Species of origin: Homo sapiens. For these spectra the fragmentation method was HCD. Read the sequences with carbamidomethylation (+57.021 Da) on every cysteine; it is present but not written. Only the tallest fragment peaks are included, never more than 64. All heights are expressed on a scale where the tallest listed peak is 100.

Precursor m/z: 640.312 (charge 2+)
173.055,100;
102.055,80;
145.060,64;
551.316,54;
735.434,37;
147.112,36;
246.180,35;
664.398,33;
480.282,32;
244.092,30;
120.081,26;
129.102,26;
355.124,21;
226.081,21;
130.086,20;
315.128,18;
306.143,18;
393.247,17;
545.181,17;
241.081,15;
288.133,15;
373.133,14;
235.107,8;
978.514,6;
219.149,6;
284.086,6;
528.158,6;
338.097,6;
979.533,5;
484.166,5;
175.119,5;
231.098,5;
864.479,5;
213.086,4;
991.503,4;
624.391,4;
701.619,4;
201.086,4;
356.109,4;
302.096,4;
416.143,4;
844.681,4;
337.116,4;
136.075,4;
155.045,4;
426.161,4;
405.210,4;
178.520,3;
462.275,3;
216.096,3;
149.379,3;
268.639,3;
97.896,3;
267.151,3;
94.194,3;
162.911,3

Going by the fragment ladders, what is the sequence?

In neutral form, the 2+ precursor at m/z 640.312 has a mass of 1278.609 Da.

The y ladder begins at 19.018 (water plus a proton) and is read from the C-terminus:
y1 147.112: +128.094 = K
y2 246.180: +99.068 = V
y3 393.247: +147.067 = F
y4 480.282: +87.035 = S
y5 551.316: +71.034 = A
y6 664.398: +113.082 = L/I
y7 735.434: +71.036 = A
y8 864.479: +129.045 = E
y9 978.514: +114.035 = N
What is left from the last y ion to MH+: 301.10 = maybe D + W; order not shown

From a start of one proton (1.007), the b ions read from the N-terminal end:
b? 173.055: +172.048 = maybe D + G; order not shown
b? 302.096: +129.041 = E
b? 416.143: +114.047 = N
b? 545.181: +129.038 = E

From these steps alone: [172.048 Da]ENEALASFVK. L = Leu or Ile.

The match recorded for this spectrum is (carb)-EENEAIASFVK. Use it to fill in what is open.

(carb)-E accounts for the 172.048 gap (calc. 172.048).
Its calculated mass is 1278.609 Da, and the precursor gives 1278.609.

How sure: 0.99
Ions assigned:
m/z 173.055: b1
m/z 102.055: E immonium
m/z 145.060: a1
m/z 551.316: y5
m/z 735.434: y7
m/z 147.112: y1
m/z 246.180: y2
m/z 664.398: y6
m/z 480.282: y4
m/z 244.092: EN internal
m/z 120.081: F immonium
m/z 129.102: y1-H2O
m/z 355.124: ENE-H2O internal
m/z 226.081: EN-H2O internal
m/z 130.086: y1-NH3
m/z 315.128: NEA internal
m/z 306.143: ASF internal
m/z 393.247: y3
m/z 545.181: b4
m/z 288.133: ASF-H2O internal
m/z 373.133: ENE internal
m/z 235.107: SF internal
m/z 978.514: y9
m/z 284.086: b2-H2O
m/z 528.158: b4-NH3
m/z 864.479: y8
m/z 201.086: EA internal
m/z 302.096: b2
m/z 416.143: b3
m/z 405.210: ASFV internal
m/z 462.275: y4-H2O
m/z 216.096: EN-CO internal